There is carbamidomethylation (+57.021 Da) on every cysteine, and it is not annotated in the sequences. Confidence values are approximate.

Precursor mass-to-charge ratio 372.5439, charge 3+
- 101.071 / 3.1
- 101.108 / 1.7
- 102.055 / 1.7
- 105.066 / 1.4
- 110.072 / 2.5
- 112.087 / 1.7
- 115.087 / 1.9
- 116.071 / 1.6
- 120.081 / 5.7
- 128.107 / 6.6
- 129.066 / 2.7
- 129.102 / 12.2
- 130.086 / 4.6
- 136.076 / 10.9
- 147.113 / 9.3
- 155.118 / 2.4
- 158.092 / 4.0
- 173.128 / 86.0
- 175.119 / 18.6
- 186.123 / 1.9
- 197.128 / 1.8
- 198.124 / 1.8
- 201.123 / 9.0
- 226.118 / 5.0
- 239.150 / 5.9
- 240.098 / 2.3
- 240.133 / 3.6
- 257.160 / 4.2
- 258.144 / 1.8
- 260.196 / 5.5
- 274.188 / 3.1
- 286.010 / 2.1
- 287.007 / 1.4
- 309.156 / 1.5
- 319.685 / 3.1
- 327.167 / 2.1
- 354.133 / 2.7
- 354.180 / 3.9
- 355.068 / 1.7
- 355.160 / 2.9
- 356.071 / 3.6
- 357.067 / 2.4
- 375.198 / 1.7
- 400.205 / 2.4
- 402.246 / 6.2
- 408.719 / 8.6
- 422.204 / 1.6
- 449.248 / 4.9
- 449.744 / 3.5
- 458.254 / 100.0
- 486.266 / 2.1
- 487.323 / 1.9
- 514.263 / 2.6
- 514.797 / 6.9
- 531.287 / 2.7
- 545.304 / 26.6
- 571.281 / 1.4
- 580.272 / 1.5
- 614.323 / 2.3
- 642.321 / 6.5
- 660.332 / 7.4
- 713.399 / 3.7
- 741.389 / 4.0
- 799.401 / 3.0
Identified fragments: 458.25 y8++ | 173.13 a2 | 175.12 y1 | 201.12 b2 | 408.72 y7++ | 660.33 y6 | 514.80 y9++ | 642.32 y6-H2O | 402.25 y4 | 449.25 y8-H2O++ | 257.16 y2-NH3 | 158.09 y1-NH3 | 449.74 y8-NH3++ | 274.19 y2 | 101.07 internal-GA-CO | 799.40 y7-NH3 | 531.29 y5 | 129.07 internal-GA | 514.26 y5-NH3 | 400.21 y7-NH3++ | 102.06 imm E | 112.09 imm R-NH3
Likeliest peptide: SIVREEGAVR 99%
Formula: C46H82N16O16 | Error: +0.4 ppm | Explained intensity: 64%

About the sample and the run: Derived from Mus musculus. The peptides result from digestion with trypsin.